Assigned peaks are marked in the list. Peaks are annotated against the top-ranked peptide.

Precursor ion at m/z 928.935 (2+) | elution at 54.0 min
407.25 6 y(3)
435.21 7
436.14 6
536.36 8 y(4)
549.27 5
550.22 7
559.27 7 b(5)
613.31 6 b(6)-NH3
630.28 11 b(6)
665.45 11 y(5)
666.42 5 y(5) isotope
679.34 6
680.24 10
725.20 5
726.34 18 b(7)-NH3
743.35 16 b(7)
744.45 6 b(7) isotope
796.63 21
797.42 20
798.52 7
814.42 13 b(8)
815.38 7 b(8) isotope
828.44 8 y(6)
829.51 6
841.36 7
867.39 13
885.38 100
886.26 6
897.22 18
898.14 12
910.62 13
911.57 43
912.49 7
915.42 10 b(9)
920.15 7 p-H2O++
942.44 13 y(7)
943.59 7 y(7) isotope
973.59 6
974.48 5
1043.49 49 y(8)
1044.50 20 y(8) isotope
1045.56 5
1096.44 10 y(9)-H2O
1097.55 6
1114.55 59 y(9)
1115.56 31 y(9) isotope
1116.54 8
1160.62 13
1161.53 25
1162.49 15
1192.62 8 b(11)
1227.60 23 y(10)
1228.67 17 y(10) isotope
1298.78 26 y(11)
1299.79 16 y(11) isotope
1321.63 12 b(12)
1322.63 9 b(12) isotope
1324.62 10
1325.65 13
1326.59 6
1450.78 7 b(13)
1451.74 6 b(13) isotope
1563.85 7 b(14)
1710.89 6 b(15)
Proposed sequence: NSDEIALATNYEEIM(+15.99)K
Reliability: 99%
Modified residues: oxidation on M15; Chemical formula: C78H125N19O31S; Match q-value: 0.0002; Organism: Clostridioides difficile; Precursor neutral mass: 1855.855 Da

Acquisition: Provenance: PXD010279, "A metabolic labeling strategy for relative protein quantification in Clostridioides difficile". The analysed material came from Clostridioides difficile 630. Recorded for this sample: strain: 630Δerm; material: cells; extract: cytosolic protein fraction; medium: brain heart infusion (BHI) complex medium; time: late exponential phase; internal standard: 15N-labelled cells grown on 15N-CDCM. Proteins were digested with trypsin. Recorded with CID fragmentation (instrument: LTQ Orbitrap Velos). Fragments were measured at unit resolution, so match them within 0.5 m/z.